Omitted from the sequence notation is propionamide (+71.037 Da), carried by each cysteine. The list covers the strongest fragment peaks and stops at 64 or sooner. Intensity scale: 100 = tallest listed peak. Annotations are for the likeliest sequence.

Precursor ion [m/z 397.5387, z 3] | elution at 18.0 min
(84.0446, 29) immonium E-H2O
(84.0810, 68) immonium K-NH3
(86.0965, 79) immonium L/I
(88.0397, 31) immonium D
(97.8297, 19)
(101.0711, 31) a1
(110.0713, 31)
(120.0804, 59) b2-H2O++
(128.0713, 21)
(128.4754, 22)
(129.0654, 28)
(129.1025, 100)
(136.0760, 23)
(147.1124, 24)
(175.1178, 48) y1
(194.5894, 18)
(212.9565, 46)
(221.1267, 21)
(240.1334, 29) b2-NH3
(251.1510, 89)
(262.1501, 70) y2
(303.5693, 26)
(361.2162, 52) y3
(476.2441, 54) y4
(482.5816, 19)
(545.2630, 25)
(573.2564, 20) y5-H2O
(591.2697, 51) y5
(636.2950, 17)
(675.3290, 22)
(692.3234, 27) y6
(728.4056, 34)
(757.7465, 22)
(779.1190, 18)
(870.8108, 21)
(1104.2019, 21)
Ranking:
* QKELTDDVSR [99%]
Modifications: none
Chemical formula: C48H83N15O20
Theoretical neutral mass: 1189.5939 Da
Error: +0.3 ppm
Bond coverage: 6 of 9
Protein match: Iron-sulfur cluster co-chaperone protein HscB (HSCB, A6QLM8)
Order not shown by the fragments: Q1-L4

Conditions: Source species: Bos taurus. Experimental condition: strain: German Holstein; material: kidney cortex and medulla; medium: total mixed ration, 15% crude protein. Proteolysis: trypsin. These spectra were measured on Q Exactive HF.